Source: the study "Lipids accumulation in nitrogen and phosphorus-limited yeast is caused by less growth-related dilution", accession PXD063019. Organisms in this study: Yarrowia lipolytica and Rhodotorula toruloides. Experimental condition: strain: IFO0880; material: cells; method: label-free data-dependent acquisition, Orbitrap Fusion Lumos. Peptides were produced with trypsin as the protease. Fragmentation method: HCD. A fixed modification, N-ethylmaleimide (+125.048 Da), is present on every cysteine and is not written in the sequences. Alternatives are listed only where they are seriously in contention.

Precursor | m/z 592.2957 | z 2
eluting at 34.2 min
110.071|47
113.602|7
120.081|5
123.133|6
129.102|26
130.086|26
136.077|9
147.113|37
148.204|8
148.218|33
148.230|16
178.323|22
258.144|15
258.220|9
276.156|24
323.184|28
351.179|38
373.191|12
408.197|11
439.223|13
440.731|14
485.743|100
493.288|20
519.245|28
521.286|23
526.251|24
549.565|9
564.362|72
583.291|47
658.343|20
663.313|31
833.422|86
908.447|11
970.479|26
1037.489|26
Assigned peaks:
y1: 147.113
y2: 276.156
y3: 439.223
y4: 526.251
y5: 663.313
y7: 833.422
y8: 970.479
y8^2: 485.743
b4: 351.179
b5: 408.197
b6: 521.286
b7: 658.343
b8^2: 373.191
b9: 908.447
b10: 1037.489
b10^2: 519.245
y1-H2O: 129.102
y1-NH3: 130.086
y2-H2O: 258.144
a4: 323.184
a6: 493.288
parent-H2O^2: 583.291
immonium H: 110.071
immonium Y: 136.077
Top hit: GGVHGLHSYEK
How sure: 99%
Could also be: none found
Molecular formula: C52H78N16O16
Calculated monoisotopic mass: 1182.5782 Da
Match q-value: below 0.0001
Measured neutral mass: 1182.577 Da
Order not shown by the fragments: G1-V3